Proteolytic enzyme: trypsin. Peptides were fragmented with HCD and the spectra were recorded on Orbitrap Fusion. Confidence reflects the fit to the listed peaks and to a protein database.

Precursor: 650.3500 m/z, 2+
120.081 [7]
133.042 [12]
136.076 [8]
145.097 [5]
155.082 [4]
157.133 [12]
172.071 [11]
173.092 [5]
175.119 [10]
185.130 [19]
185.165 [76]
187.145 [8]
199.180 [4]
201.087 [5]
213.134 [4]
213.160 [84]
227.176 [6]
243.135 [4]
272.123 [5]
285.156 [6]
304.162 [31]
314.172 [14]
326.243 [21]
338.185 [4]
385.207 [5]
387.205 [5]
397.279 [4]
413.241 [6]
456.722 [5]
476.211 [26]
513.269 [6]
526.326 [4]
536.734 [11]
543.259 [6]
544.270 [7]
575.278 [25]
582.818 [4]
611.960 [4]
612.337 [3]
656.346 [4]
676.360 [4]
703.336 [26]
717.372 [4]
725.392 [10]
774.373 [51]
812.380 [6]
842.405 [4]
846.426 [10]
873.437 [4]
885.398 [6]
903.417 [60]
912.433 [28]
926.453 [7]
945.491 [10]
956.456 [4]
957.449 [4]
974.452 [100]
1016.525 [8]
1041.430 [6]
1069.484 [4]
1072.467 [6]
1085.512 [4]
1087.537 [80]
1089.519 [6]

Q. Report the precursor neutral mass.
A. M = (m/z − 1.00728) × 2 = 1298.685 Da.

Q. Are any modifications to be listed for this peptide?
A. None to report.

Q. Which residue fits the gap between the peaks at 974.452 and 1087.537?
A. Peak-to-peak difference 113.085; matches leucine or isoleucine (L/I), residue mass 113.084.

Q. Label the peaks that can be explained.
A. int IA-CO (157.133), int AE-CO (173.092), y1 (175.119), int IA (185.130), a2 (185.165), int AE (201.087), b2 (213.160), int AEA (272.123), int QVG (285.156), y2 (304.162), int IAE (314.172), b3 (326.243), int IAEA (385.207), b4 (397.279), int VIAE (413.241), y4 (476.211), b5 (526.326), y10++ (544.270), y5 (575.278), y6 (703.336), y7 (774.373), y8-H2O (885.398), y8 (903.417), y9 (974.452), y10 (1087.537)

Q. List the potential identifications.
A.
1. LVIAEAQVGDER 99%

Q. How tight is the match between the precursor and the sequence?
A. The error is +1.9 ppm relative to the theoretical m/z of 650.3488.

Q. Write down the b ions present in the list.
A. b2, b3, b4 and b5.

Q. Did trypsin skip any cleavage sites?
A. No, none.

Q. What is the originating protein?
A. Basal cell adhesion molecule (Bcam, Q9ESS6), residues 104 to 115.